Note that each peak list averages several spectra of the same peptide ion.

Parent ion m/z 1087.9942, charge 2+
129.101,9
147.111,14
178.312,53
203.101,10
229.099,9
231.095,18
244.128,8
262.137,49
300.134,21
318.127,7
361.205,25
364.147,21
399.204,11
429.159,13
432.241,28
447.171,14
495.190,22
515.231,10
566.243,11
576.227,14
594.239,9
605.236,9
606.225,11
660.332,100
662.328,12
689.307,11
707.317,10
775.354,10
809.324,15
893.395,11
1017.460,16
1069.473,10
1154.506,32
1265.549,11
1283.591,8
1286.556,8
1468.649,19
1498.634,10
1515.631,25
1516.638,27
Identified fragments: [(129.101, "y1-H2O"), (147.111, "y1"), (203.101, "a2"), (229.099, "int PM"), (231.095, "b2"), (244.128, "y2-H2O"), (262.137, "y2"), (300.134, "int PMA"), (318.127, "b3"), (361.205, "y3"), (364.147, "int SEF"), (399.204, "int PMAV"), (429.159, "b4-H2O"), (432.241, "y4"), (447.171, "b4"), (495.190, "int HNQD"), (566.243, "a5"), (576.227, "b5-H2O"), (594.239, "b5"), (660.332, "y6"), (689.307, "b6-H2O"), (707.317, "b6"), (775.354, "y7"), (893.395, "b7"), (1017.460, "y9"), (1154.506, "y10"), (1265.549, "y11-NH3"), (1468.649, "y12"), (1515.631, "b12"), (1516.638, "b12+i")]
ID: TESEFLWQHNQDPMAVDK (prob. 0.99)
Mods: none | Elemental formula: C95H139N25O32S | Intensity explained: 80% | Protein: Transaldolase B (talB, P0A870) | Species: Escherichia coli | Residues the ladder does not order: T1-E2, N10-Q11, P13-M14

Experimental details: Organism of origin: Escherichia coli. Peptides were fragmented with HCD.